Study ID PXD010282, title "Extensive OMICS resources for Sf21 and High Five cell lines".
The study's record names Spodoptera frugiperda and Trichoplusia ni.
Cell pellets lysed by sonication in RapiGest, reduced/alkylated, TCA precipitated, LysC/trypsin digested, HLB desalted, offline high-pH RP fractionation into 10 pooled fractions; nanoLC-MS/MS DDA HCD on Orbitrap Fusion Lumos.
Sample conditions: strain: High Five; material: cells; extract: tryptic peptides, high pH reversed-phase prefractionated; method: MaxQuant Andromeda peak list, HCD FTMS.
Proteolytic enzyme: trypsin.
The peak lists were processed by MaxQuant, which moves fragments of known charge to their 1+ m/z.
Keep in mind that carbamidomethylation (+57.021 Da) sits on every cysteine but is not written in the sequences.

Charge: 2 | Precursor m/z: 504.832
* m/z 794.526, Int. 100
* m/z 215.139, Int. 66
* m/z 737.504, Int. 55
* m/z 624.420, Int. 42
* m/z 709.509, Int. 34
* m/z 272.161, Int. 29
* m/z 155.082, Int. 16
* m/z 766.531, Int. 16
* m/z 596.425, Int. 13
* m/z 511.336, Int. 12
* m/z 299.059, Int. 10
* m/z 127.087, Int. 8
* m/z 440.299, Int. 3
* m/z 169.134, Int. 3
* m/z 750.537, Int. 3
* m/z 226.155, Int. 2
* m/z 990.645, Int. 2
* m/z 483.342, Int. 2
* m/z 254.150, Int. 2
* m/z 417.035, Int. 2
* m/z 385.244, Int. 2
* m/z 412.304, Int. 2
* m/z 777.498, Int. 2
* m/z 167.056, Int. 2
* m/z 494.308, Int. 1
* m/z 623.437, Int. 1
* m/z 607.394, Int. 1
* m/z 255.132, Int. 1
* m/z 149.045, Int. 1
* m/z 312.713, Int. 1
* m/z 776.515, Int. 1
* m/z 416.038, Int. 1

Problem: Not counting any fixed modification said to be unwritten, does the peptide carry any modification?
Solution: No reportable modification.

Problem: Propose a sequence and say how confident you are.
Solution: RALVALLGPV (99%)

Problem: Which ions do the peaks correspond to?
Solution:
y2: 215.14
y3: 272.16
y4: 385.24
b4: 440.30
b5: 511.34
b6: 624.42
b6^2+: 312.71
b7: 737.50
b8: 794.53
y3-18: 254.15
b5-17: 494.31
b6-17: 607.39
b8-18: 776.52
b8-17: 777.50
a4: 412.30
a5: 483.34
a6: 596.43
a7: 709.51
a8: 766.53
internal-GP-28: 127.09
internal-GP: 155.08

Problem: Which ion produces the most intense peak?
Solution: The peak at m/z 794.526 comes from b8, that is, the first 8 residues (RALVALLG), charge 1+.

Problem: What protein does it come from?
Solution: Annexin (LOC118269061, A0A9R0EK42, Spodoptera frugiperda), residues 316 to 325 (other genes whose proteins hold it: 1).

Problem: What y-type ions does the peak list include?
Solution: y2, y3 and y4.

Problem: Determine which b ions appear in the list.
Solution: b4, b5, b6, b7 and b8.